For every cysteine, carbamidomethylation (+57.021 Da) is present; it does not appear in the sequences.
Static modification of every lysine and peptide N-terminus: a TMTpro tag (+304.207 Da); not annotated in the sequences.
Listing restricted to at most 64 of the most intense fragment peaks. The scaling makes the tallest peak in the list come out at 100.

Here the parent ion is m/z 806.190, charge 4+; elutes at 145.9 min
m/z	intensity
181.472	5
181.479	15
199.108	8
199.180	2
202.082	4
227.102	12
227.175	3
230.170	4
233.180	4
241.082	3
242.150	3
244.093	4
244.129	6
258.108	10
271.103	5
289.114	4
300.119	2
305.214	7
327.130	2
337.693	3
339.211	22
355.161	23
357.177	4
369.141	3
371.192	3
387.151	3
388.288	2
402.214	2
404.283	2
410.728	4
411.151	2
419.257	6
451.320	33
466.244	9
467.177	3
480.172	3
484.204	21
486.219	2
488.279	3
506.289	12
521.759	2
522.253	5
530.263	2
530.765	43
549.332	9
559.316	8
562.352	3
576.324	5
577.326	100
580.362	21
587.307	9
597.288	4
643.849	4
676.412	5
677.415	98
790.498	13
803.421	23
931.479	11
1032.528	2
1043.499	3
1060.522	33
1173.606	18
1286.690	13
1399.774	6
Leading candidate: NSAPEQELLLQDTTSVSNSLLPEK, probability 0.99
Modified residues: only the fixed ones; Chemical formula: C127[13C]14H235N31[15N]4O49; Share of listed intensity explained: 79%; Cleavages seen: 13 of 23; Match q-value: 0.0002; Protein's organism: Mus musculus; Stretches of unproven order: P4-E5, Q11-L20
Peaks accounted for: 199.108 int. PE-CO; 199.180 int. LL-CO; 202.082 int. SN; 227.102 int. PE; 227.175 int. LL; 242.150 int. LQ; 244.093 int. QD; 258.108 int. EQ; 271.103 int. SNS-H2O; 289.114 int. SNS; 305.214 tag ion; 339.211 y3++; 355.161 int. PEQ; 357.177 int. LQD; 369.141 int. EQE-H2O; 371.192 int. QEL; 387.151 int. EQE; 419.257 b1+; 451.320 y1+; 484.204 int. PEQE; 488.279 b2-H2O+; 506.289 b2+; 549.332 a3+; 559.316 b3-H2O+; 562.352 y2-H2O+; 577.326 b3+; 580.362 y2+; 597.288 int. PEQEL; 677.415 y3+; 790.498 y4+; 803.421 b5+; 931.479 b6+; 1032.528 a7+; 1043.499 b7-NH3+; 1060.522 b7+; 1173.606 b8+; 1286.690 b9+; 1399.774 b10+

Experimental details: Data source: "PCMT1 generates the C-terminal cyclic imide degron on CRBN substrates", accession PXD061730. Species listed for the study: Homo sapiens and Mus musculus. Sample details: run type: fraction series; material: hippocampus; tmt channels: wild type and Crbn knockout mice (4 each); fraction: 4. The protease used was trypsin. Data were collected with HCD fragmentation on Orbitrap Eclipse.